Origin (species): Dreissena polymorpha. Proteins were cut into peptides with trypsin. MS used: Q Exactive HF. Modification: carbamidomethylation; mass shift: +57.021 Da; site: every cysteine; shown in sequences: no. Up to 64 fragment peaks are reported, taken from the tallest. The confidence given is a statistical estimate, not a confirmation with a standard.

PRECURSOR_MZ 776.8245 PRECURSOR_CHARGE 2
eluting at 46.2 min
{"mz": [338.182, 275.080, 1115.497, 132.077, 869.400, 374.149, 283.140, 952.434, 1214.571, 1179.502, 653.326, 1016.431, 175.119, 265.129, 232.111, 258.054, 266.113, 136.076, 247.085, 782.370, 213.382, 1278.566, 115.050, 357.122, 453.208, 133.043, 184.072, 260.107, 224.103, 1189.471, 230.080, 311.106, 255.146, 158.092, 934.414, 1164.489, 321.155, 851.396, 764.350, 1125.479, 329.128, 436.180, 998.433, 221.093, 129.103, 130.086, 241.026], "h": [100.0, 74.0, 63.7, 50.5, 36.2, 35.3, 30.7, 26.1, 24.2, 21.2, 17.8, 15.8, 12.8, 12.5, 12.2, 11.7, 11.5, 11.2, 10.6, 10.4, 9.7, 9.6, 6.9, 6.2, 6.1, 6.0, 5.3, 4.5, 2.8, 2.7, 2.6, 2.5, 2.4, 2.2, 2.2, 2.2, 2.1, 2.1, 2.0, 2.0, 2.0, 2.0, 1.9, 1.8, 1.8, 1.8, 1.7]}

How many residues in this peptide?
It contains 12 residues.

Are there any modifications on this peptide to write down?
Yes; oxidation on M5.

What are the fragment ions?
175.119 (y1); 338.182 (y2); 453.208 (y3); 653.326 (y5); 782.370 (y6); 869.400 (y7); 1016.431 (y8); 1179.502 (y9); 1278.566 (y10); 275.080 (b2); 374.149 (b3); 158.092 (y1-NH3); 321.155 (y2-NH3); 436.180 (y3-NH3); 764.350 (y6-H2O); 851.396 (y7-H2O); 952.434 (y8-CH4SO); 998.433 (y8-H2O); 1115.497 (y9-CH4SO); 1214.571 (y10-CH4SO); 258.054 (b2-NH3); 357.122 (b3-NH3); 247.085 (a2); 232.111 (CV-CO internal); 260.107 (CV internal); 311.106 (YM(+15.99) internal); 133.043 (imm(C(cam))); 136.076 (imm(Y))

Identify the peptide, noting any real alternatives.
NCVYM(+15.99)SESLDYR
ID confidence: secure, 99%

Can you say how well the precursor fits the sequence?
theoretical_mz=776.8240; error=+0.7 ppm.

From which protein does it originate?
C-type lectin domain-containing protein (DPMN_099163, A0A9D4LFZ7), residues 140 to 151 (other genes whose proteins hold it: 1).

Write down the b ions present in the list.
b2 and b3.

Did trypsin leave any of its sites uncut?
The peptide contains none.